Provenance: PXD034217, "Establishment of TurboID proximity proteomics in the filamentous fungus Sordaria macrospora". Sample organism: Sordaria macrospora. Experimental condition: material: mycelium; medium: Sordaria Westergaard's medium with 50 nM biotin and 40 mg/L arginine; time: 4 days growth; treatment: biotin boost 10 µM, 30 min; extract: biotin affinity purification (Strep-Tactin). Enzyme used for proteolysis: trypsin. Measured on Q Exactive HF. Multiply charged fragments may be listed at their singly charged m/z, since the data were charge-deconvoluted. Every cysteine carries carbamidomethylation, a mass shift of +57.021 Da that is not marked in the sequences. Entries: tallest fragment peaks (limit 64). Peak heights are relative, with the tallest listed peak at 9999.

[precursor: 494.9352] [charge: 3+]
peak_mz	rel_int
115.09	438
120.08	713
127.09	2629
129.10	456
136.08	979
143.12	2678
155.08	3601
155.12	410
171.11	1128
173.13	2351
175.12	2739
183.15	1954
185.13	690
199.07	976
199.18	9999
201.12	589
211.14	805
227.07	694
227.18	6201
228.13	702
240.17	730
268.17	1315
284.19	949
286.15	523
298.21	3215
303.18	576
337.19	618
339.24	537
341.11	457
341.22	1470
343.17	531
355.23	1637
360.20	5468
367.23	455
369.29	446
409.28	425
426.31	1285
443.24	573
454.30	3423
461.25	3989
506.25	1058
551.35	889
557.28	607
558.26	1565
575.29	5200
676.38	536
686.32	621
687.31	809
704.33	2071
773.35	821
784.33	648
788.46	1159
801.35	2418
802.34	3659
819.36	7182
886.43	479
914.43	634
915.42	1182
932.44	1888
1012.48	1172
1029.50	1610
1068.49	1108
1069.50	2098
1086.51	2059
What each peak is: 175.12 -> y1 +R, 303.18 -> y2 +Q, 360.20 -> y3 +G, 461.25 -> y4 +T, 575.29 -> y5 +N, 704.33 -> y6 +E, 819.36 -> y7 +S(+27.99), 932.44 -> y8 +L, 1029.50 -> y9 +P, 1086.51 -> y10 +G, 227.18 -> b2 +LL, 298.21 -> b3 +A, 454.30 -> b5 +VG, 551.35 -> b6 +P, 286.15 -> y2-NH3, 343.17 -> y3-NH3, 443.24 -> y4-H2O, 557.28 -> y5-H2O, 558.26 -> y5-NH3, 686.32 -> y6-H2O, 687.31 -> y6-NH3, 801.35 -> y7-H2O, 802.34 -> y7-NH3, 914.43 -> y8-H2O, 915.42 -> y8-NH3, 1012.48 -> y9-NH3, 506.25 -> y9-H2O^2, 1069.50 -> y10-NH3, 199.18 -> a2, 426.31 -> a5, 127.09 -> int. GP-CO, 143.12 -> int. AV-CO, 155.08 -> int. GP, 171.11 -> int. AV, 183.15 -> int. PL-CO, 185.13 -> int. LA, 211.14 -> int. PL, 228.13 -> int. AVG, 268.17 -> int. GPL, 284.19 -> int. LAV, 341.22 -> int. LAVG, 367.23 -> int. VGPL
Ranked matches: {"LLAVGPLS(+27.99)ENTGQR": "90%"}
Theoretical neutral mass: 1481.7838 Da
Precursor error: -0.0 ppm
Explained intensity: 84%
Bond coverage: 12 of 13
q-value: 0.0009
Protein match: Pyruvate carboxylase (SMACR_05967, A0A8S8ZUM7)
Precursor neutral mass: 1481.784 Da